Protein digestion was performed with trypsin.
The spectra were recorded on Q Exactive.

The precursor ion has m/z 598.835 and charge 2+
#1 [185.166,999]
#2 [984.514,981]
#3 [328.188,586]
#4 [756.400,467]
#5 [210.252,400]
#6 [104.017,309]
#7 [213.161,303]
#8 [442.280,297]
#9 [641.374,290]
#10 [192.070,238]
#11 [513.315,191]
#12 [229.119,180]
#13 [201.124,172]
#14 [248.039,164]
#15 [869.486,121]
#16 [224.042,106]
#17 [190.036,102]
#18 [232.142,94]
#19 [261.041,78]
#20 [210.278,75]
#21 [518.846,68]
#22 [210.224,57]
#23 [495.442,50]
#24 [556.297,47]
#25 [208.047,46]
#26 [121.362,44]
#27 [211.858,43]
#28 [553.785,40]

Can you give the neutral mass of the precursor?
It is 1195.655 Da, since (m/z − 1.00728) × 2 gives that value.

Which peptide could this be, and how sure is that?
  VIDIDQAPIGR (99%)

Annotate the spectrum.
185.166 is a2+, 984.514 is y9+, 328.188 is b3+, 756.400 is y7+, 213.161 is b2+, 442.280 is y4+, 641.374 is y6+, 513.315 is y5+, 229.119 is int(ID), 201.124 is int(ID-CO), 869.486 is y8+, 232.142 is y2+, 556.297 is b5+

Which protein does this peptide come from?
UvrABC system protein A (uvrA, O34863), residues 683 to 693.

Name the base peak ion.
The signal at m/z 185.166 is annotated a2+: the first 2 residues (VI), charge 1+, minus CO.